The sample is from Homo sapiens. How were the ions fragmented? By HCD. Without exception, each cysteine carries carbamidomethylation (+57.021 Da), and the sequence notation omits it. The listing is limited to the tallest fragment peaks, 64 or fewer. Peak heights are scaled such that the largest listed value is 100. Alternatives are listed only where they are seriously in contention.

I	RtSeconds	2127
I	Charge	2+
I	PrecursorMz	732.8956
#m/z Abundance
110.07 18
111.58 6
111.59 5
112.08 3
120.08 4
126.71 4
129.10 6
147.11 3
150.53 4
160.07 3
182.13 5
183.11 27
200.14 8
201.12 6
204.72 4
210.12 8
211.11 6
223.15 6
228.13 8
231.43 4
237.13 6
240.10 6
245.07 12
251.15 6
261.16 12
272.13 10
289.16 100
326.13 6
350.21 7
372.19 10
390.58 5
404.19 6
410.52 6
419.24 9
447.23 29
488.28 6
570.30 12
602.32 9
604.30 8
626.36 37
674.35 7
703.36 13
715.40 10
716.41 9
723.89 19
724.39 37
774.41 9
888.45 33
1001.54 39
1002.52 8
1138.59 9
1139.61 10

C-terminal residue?
Residue: arginine (R).

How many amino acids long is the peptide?
Length: 13 residues.

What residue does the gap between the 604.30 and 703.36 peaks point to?
Gap: 99.06 | Match: valine (V) | Residue mass: 99.07

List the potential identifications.
1. QVVHLNAVTVDNR	high, 99%

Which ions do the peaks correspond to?
imm(H) 110.07, imm(R-NH3) 112.08, int(VT-H2O) 183.11, a2 200.14, int(VT) 201.12, b2-H2O 210.12, b2-NH3 211.11, int(HL-CO) 223.15, b2 228.13, int(VH) 237.13, int(HL) 251.15, y2-NH3 272.13, y2 289.16, int(VHL) 350.21, y3 404.19, b4-NH3 447.23, y5 604.30, b6-NH3 674.35, y6 703.36, parent-H2O 2+ 723.89, parent-NH3 2+ 724.39, y7 774.41, y8 888.45, y9 1001.54, y10 1138.59

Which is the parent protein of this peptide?
Zinc finger MYND domain-containing protein 19 (ZMYND19, Q96E35), residues 85 to 97.

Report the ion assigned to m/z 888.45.
The ion observed at m/z 888.45 is y8. It represents the last 8 residues (NAVTVDNR), charge 1+.

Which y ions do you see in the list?
y2, y3, y5, y6, y7, y8, y9 and y10.